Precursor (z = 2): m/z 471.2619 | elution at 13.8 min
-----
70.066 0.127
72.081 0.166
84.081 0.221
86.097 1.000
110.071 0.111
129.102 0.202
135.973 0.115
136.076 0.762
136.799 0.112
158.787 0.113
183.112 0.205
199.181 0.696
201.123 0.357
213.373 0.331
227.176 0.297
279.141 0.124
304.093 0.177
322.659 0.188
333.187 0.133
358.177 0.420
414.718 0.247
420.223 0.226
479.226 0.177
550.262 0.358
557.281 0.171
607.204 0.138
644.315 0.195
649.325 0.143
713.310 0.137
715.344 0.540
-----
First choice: IIASHSSAR, probability 99%
Molecular formula: C39H68N14O13 | Calculated mass: 940.5090 Da | Precursor error: +0.2 ppm | Bond coverage: 6 of 8 | Order not shown by the fragments: S7-R9
Assigned peaks:
-----
70.066 0.127 <?>
72.081 0.166 <?>
84.081 0.221 <?>
86.097 1.000 <imm(L/I)>
110.071 0.111 <imm(H)>
129.102 0.202 <?>
135.973 0.115 <?>
136.076 0.762 <?>
136.799 0.112 <?>
158.787 0.113 <?>
183.112 0.205 <?>
199.181 0.696 <a2>
201.123 0.357 <?>
213.373 0.331 <?>
227.176 0.297 <b2>
279.141 0.124 <y5++>
304.093 0.177 <?>
322.659 0.188 <y6++>
333.187 0.133 <y3>
358.177 0.420 <y7++>
414.718 0.247 <y8++>
420.223 0.226 <y4>
479.226 0.177 <?>
550.262 0.358 <?>
557.281 0.171 <y5>
607.204 0.138 <?>
644.315 0.195 <y6>
649.325 0.143 <?>
713.310 0.137 <?>
715.344 0.540 <y7>
-----

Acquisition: The sample was prepared from Maribacter sp. MAR_2009_72. Recorded for this sample: strain: MAR_2009_72 (DSM 29384); material: cells; medium: HaHa_100V with 0.3 g/L casamino acids; treatment: galactose; dose: 2 g/L; time: harvest at OD600 0.25. Digest: trypsin. The mass spectrometer used was Q Exactive HF, with HCD as the fragmentation method.